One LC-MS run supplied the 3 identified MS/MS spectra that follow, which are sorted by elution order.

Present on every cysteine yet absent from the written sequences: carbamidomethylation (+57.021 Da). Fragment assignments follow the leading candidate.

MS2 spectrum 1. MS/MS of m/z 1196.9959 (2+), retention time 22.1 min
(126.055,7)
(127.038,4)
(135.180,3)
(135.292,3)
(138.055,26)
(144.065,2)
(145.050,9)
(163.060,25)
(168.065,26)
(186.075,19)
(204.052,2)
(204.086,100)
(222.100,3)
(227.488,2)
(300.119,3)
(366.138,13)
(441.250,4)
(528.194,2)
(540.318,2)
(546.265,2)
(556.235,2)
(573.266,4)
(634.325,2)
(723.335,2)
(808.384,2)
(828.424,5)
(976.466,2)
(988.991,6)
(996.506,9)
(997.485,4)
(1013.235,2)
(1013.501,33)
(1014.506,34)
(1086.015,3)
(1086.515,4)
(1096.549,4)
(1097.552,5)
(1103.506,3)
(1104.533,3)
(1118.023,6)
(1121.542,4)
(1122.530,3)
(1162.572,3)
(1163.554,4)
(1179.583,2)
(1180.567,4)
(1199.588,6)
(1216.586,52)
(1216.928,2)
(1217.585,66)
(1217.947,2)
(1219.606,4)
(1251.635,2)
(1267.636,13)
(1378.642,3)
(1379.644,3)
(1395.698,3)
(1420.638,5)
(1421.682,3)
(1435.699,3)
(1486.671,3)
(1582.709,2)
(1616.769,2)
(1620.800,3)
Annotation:
  138.06 oxonium HexNAc fragment
  144.07 oxonium HexNAc fragment
  168.07 oxonium HexNAc-2H2O
  186.08 oxonium HexNAc-H2O
  204.09 oxonium HexNAc
  366.14 oxonium HexHexNAc
  441.25 y3
  528.19 oxonium Hex2HexNAc
  540.32 y4
  556.24 b6-NH3
  573.27 b6
  828.42 y7
  1013.50 Y0
  1014.51 Y0+i
  1216.59 Y1
  1217.59 Y1+i
Potential peptides:
1. N[Glycan:HexNAc2Hex6]ASSNVFFK with an M+1 precursor (0.90)

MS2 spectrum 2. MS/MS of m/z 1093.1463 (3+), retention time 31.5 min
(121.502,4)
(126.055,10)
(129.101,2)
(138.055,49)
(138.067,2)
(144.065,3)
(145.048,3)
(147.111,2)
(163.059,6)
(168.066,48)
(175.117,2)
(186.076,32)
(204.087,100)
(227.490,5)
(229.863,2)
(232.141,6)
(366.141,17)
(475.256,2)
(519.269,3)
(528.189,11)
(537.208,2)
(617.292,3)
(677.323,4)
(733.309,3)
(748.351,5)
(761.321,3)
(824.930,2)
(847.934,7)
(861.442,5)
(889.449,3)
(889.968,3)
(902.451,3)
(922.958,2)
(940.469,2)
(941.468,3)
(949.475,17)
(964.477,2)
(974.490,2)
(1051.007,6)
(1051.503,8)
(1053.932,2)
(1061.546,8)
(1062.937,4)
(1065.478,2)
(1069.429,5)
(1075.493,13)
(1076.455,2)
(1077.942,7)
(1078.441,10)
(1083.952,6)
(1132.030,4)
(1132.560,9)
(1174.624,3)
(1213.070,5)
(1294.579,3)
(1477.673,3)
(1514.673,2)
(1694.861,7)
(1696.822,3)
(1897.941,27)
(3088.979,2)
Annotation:
  138.06 oxonium HexNAc fragment
  144.07 oxonium HexNAc fragment
  168.07 oxonium HexNAc-2H2O
  175.12 y1
  186.08 oxonium HexNAc-H2O
  204.09 oxonium HexNAc
  232.14 y2
  366.14 oxonium HexHexNAc
  475.26 y4
  528.19 oxonium Hex2HexNAc
  617.29 b6-NH3
  677.32 y6
  748.35 y7
  847.93 Y0²⁺
  861.44 y8
  949.48 Y1²⁺
  1051.01 Y2²⁺
  1051.50 Y2²⁺+i
  1061.55 y10
  1132.03 Y3²⁺
  1174.62 y11
  1213.07 Y4²⁺
  1694.86 Y0
  1897.94 Y1
Potential peptides:
1. SGVYN[Glycan:HexNAc3Hex6]ISIIASDKDGR with an M+1 precursor (0.90)

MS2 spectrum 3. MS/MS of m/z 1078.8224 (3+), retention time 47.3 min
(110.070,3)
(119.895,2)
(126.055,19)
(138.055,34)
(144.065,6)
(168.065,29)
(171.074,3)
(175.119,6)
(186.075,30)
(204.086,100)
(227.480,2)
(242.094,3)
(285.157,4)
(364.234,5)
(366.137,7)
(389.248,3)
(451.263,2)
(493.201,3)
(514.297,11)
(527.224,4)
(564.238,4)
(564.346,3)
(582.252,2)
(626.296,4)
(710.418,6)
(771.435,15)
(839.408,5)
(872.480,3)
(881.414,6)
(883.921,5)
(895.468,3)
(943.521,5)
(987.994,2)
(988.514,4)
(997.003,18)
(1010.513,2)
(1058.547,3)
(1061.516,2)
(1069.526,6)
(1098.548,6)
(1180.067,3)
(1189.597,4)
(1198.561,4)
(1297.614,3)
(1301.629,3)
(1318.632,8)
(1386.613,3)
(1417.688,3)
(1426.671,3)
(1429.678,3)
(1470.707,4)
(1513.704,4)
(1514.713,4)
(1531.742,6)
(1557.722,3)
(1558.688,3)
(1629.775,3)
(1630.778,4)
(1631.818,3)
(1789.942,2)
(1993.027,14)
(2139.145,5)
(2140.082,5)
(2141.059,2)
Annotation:
  110.07 imm(H)
  138.06 oxonium HexNAc fragment
  144.07 oxonium HexNAc fragment
  168.07 oxonium HexNAc-2H2O
  175.12 y1
  186.08 oxonium HexNAc-H2O
  204.09 oxonium HexNAc
  364.23 b3
  366.14 oxonium HexHexNAc
  451.26 b4
  564.35 b5
  895.47 Y0²⁺
  997.00 Y1²⁺
  1098.55 Y2²⁺
  1426.67 y13
  1789.94 Y0
  1993.03 Y1
Potential peptides:
1. LLHSLGGDDYLGLFNR, glycosylated (about 1445 Da of glycan, composition uncertain) (0.90)

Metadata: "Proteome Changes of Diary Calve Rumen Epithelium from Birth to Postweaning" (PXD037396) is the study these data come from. Taxonomy: Bos taurus. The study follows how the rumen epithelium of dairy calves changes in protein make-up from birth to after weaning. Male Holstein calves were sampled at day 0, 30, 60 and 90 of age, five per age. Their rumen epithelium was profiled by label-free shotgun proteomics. Conditions of this sample: strain: Holstein; material: rumen epithelium. Digested with trypsin. The instrument was Q Exactive HF, and the fragmentation method was HCD.